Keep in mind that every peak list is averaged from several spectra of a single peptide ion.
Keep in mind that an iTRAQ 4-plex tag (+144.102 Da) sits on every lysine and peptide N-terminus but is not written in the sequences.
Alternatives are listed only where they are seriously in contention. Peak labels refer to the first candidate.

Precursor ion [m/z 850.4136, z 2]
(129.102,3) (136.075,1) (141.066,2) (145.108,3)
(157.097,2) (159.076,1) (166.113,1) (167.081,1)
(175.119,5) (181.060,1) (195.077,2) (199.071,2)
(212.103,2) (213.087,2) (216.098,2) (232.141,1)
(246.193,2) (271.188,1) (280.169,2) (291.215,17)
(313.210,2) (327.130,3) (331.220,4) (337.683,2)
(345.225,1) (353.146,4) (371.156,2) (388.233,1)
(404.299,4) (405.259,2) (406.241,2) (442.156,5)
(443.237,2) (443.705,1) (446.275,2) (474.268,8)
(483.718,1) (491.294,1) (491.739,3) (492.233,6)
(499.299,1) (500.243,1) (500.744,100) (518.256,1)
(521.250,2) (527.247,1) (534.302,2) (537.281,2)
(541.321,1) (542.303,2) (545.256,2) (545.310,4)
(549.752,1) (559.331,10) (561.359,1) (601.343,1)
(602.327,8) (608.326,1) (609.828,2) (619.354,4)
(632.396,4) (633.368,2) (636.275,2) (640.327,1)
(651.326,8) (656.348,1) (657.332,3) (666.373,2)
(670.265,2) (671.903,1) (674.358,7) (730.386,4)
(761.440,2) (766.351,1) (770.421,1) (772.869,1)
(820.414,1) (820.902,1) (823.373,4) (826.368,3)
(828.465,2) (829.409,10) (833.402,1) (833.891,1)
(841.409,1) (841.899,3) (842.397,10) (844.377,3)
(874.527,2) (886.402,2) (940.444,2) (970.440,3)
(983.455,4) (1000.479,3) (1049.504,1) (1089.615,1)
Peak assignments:
intact tag: 145.108
b1: 232.141
y1: 291.215
b2: 345.225
y2-H2O: 388.233
y2: 406.241
a3: 446.275
b3: 474.268
y3: 537.281
y8++: 549.752
b4: 602.327
y4: 651.326
b5: 730.386
y5: 766.351
y6: 823.373
precursor-H2O++: 841.409
precursor-NH3++: 841.899
y7: 970.440
b8: 1049.504
Best hit: SLEQQFGDNMDK (prob. 99%)
Modified residues: only the fixed ones
Backbone bonds with an ion: 11 of 11

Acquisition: The biological material was derived from Plasmodium falciparum. Fragmentation | HCD.